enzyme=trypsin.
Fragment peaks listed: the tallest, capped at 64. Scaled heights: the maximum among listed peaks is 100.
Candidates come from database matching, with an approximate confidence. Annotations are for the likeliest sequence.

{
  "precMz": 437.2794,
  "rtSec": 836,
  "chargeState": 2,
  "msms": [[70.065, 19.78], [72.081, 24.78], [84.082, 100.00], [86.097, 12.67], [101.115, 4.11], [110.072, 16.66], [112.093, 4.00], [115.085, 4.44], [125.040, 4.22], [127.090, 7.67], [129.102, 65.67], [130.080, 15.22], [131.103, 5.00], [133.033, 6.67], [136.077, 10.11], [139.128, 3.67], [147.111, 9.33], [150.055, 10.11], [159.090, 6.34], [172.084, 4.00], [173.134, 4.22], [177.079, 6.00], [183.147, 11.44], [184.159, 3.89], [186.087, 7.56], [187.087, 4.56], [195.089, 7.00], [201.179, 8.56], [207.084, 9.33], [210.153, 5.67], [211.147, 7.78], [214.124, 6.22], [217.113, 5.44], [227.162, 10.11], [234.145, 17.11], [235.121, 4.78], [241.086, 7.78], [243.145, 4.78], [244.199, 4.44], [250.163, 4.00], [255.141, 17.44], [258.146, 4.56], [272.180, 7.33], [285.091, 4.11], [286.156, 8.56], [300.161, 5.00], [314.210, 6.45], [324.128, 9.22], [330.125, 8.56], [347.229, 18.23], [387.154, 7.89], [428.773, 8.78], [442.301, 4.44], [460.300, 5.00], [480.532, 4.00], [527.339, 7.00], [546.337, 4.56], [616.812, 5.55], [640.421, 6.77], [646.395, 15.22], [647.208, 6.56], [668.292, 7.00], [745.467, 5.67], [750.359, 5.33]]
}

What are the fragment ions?
84.08 imm. K-NH3; 129.10 y1-H2O; 72.08 imm. V; 347.23 y3; 234.15 y2; 646.40 y5; 86.10 imm. L/I; 147.11 y1; 428.77 parent-NH3²⁺; 211.15 b2-NH3; 527.34 b4; 640.42 b5; 314.21 int ILS; 159.09 imm. W; 745.47 y6; 442.30 y4-H2O

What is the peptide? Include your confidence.
KVWILSK (secure, 99%)